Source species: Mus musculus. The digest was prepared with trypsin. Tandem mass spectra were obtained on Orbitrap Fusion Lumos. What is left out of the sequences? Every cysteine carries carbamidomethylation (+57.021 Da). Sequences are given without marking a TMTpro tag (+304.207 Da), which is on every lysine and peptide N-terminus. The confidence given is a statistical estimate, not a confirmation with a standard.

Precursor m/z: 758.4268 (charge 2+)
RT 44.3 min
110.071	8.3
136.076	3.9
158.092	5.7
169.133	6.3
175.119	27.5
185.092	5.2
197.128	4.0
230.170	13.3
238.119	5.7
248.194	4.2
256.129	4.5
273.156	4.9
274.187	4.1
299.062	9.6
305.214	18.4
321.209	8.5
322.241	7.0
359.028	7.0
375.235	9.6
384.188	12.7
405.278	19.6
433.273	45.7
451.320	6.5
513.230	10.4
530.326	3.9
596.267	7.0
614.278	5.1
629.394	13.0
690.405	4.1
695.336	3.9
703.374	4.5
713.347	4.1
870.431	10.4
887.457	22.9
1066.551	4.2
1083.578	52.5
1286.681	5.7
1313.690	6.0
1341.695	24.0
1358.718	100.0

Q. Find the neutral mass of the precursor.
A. Subtract 1.00728 from the m/z and multiply the result by 2: 1514.839 Da.

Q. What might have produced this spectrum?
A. QPVPSAQETVR
Chance of being right: 99%

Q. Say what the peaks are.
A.
m/z 158.092: y1-NH3
m/z 169.133: PV-CO internal
m/z 175.119: y1
m/z 185.092: PS internal
m/z 197.128: PV internal
m/z 238.119: PSA-H2O internal
m/z 256.129: PSA internal
m/z 274.187: y2
m/z 305.214: whole tag
m/z 375.235: y3
m/z 384.188: PSAQ internal
m/z 405.278: a1
m/z 433.273: b1
m/z 513.230: PSAQE internal
m/z 530.326: b2
m/z 614.278: PSAQET internal
m/z 629.394: b3
m/z 703.374: y6
m/z 870.431: y8-NH3
m/z 887.457: y8
m/z 1066.551: y10-NH3
m/z 1083.578: y10

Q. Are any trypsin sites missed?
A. No missed sites.

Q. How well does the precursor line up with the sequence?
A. Compared with the calculated m/z (758.4261), the error amounts to +0.9 ppm.

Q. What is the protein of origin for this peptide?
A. Palmitoyl thioesterase CPT1C (Cpt1c, Q8BGD5), residues 174 to 184.

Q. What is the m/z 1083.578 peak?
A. m/z 1083.578 is y10: the last 10 residues (PVPSAQETVR), charge 1+.